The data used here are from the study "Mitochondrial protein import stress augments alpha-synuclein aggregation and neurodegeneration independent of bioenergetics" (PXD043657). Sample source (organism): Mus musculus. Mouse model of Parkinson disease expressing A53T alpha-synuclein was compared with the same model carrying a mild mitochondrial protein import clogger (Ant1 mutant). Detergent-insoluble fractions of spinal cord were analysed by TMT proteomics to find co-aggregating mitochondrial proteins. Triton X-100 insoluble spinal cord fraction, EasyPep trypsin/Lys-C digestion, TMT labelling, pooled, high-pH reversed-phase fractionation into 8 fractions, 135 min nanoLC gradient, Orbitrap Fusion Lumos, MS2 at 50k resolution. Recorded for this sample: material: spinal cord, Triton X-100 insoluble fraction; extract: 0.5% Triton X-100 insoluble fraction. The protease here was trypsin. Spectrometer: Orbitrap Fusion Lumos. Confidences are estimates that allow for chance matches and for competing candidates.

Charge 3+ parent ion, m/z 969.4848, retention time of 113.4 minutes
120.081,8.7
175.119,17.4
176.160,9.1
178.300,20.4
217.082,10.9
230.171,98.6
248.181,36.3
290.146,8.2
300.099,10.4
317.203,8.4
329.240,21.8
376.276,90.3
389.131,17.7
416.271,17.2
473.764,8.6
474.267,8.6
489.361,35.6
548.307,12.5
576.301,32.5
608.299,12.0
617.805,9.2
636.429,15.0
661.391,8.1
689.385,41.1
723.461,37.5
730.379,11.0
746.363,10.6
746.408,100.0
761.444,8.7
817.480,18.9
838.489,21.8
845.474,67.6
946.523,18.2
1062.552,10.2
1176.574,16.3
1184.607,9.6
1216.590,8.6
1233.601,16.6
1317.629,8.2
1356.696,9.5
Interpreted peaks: 376.276: y1, 489.361: y2, 636.429: y3, 723.461: y4, 838.489: y5, 1184.607: y8, 1356.696: y10, 329.240: b1, 416.271: b2, 576.301: b3, 689.385: b4, 746.408: b5, 845.474: b6, 946.523: b7, 1176.574: b9, 1233.601: b10, 548.307: a3, 661.391: a4, 817.480: a6, 217.082: internal-TD, 389.131: internal-TDDG, 120.081: F immonium, 230.171: cleaved tag
ID: [TMT6plex]-VSC[Carbamidomethyl]LGVTDDGM[Oxidation]AVATGSW[Oxidation]DSFLK[TMT6plex]
Confidence: moderate, 70%
Next best: anything else (very low, 30%)
Observed mass: 2905.433 Da